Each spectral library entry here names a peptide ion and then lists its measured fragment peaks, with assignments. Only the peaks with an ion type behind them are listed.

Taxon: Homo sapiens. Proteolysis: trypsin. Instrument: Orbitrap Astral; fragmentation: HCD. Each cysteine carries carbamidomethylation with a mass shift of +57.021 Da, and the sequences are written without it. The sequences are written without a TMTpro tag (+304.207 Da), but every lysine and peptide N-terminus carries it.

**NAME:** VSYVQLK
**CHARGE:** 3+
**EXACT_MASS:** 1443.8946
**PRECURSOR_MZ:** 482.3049
peak_mz,height,Annotation
136.075,100.0,immonium Y
376.291,26.1,a1
451.319,85.6,y1
491.313,39.5,b2
564.403,29.5,y2
636.367,40.0,b3-H2O
654.381,91.3,b3
753.450,38.6,b4
881.501,17.4,b5
Match confidence: very likely